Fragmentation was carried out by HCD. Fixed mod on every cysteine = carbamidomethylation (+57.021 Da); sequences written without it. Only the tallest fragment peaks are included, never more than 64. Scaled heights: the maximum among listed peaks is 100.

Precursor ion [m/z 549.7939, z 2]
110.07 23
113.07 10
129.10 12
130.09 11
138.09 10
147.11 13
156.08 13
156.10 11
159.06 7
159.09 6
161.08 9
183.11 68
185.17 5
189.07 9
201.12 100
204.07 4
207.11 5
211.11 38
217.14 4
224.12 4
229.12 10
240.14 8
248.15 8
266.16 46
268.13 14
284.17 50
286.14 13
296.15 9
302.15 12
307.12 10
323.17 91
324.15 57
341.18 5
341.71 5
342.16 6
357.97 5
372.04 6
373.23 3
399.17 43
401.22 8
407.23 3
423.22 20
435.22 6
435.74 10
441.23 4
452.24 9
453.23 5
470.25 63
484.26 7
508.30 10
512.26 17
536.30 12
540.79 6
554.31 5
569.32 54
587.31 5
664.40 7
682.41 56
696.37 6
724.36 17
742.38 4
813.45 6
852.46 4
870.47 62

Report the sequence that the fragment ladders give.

Precursor neutral mass is 1097.573 Da (m/z 549.7939, charge state 2+).

y series | from C-terminus | start H2O + H+ (19.018):
y1 147.11: +128.09 = K
y2 284.17: +137.06 = H
y3 470.25: +186.08 = W
y4 569.32: +99.07 = V
y5 682.41: +113.09 = L/I
y6 813.45: +131.04 = M
y7 870.47: +57.02 = G
Subtracting the last y ion from MH+: 228.11 = a gap, perhaps D + L/I, or E + V, or M + P

In the b series, reading runs from the N-terminus and begins at a proton (1.007):
b2 229.12: +228.11 = a gap, perhaps D + L/I, or E + V, or M + P
b3 286.14: +57.02 = G

These steps get as far as (228.11 Da)GMLVWHK, leaving the gaps open. Each L may be isoleucine.

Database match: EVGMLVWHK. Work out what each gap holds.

Gap 228.11 -> EV (228.111)
Total: 1097.569 Da calculated, 1097.573 Da from the precursor.

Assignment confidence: 99%
Annotated peaks: imm H 110.07; y(1)-H2O 129.10; y(1)-NH3 130.09; y(1) 147.11; imm W 159.09; int. GM-CO 161.08; int. GM 189.07; a(2) 201.12; b(2)-H2O 211.11; b(2) 229.12; y(2)-H2O 266.16; b(3)-H2O 268.13; y(2) 284.17; b(3) 286.14; int. WH-CO 296.15; int. GML 302.15; int. WH 324.15; y(5)++ 341.71; b(4)-H2O 399.17; int. VGML 401.22; y(6)++ 407.23; int. VWH 423.22; y(7)++ 435.74; y(3)-H2O 452.24; y(3)-NH3 453.23; y(3) 470.25; b(5)-H2O 512.26; int. LVWH 536.30; prec-H2O++ 540.79; y(4) 569.32; y(5) 682.41; y(6) 813.45; y(7) 870.47